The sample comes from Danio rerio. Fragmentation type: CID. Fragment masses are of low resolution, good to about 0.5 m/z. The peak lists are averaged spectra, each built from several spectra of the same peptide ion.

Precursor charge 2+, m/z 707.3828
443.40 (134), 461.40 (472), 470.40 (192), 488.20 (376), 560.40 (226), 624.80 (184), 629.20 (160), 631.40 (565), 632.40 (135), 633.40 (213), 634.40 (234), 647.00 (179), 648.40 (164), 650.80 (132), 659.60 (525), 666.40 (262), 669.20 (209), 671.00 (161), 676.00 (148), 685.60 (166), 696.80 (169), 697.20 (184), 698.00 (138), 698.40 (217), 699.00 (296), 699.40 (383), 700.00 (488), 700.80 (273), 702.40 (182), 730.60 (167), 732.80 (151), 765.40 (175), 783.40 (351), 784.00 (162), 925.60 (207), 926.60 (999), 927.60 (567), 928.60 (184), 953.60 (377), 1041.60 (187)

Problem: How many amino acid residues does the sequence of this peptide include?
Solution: Peptide length = 14 residues.

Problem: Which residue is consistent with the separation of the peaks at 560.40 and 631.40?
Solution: Gap 71.00: alanine (A), residue mass 71.04.

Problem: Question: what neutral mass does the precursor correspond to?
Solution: 1412.751 Da, which is the difference m/z − 1.00728 multiplied by 2.

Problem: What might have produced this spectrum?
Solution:
  LDGSDPVVAVSNLK	very high, 99%

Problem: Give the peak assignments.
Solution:
* 461.40 = y4
* 488.20 = b5
* 560.40 = y5
* 631.40 = y6
* 632.40 = y6+i
* 666.40 = b7-H2O
* 698.40 = precursor-H2O²⁺
* 730.60 = y7
* 765.40 = b8-H2O
* 783.40 = b8
* 926.60 = y9
* 927.60 = y9+i
* 953.60 = b10
* 1041.60 = y10